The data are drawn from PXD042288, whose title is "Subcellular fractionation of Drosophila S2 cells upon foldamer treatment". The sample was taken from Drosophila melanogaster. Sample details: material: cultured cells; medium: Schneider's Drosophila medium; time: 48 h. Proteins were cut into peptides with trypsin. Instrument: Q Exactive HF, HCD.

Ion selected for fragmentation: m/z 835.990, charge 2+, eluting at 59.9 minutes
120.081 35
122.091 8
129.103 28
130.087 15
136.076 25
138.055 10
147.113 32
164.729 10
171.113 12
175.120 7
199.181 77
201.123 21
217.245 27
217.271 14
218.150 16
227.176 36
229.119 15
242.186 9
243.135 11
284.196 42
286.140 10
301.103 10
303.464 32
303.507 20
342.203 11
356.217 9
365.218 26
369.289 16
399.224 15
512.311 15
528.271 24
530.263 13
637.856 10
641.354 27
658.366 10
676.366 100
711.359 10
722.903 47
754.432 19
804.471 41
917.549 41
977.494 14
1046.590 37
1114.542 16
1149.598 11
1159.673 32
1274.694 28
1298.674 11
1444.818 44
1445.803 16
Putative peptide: LIGLDLELKPVDFAK
Estimated probability: 99%
Chemical formula: C79H131N17O22; Protein match: Glutathione S transferase E13, isoform A (GstE13, Q7JVI6); Residues: 24-38; Order not shown by the fragments: P10-D12
Interpreted peaks:
120.081 35 immonium F
122.091 8 n/a
129.103 28 y1-H2O
130.087 15 y1-NH3
136.076 25 n/a
138.055 10 n/a
147.113 32 y1
164.729 10 n/a
171.113 12 int(IG)
175.120 7 n/a
199.181 77 a2
201.123 21 y2-NH3
217.245 27 n/a
217.271 14 n/a
218.150 16 y2
227.176 36 b2
229.119 15 int(LD)
242.186 9 int(LK)
243.135 11 int(LE)
284.196 42 b3
286.140 10 int(GLD)
301.103 10 n/a
303.464 32 n/a
303.507 20 n/a
342.203 11 int(LDL)
356.217 9 int(LEL)
365.218 26 y3
369.289 16 n/a
399.224 15 int(IGLD)
512.311 15 b5
528.271 24 n/a
530.263 13 int(PVDFA)
637.856 10 y11++
641.354 27 n/a
658.366 10 y6-H2O
676.366 100 y6
711.359 10 n/a
722.903 47 y13++
754.432 19 b7
804.471 41 y7
917.549 41 y8
977.494 14 n/a
1046.590 37 y9
1114.542 16 n/a
1149.598 11 n/a
1159.673 32 y10
1274.694 28 y11
1298.674 11 n/a
1444.818 44 y13
1445.803 16 n/a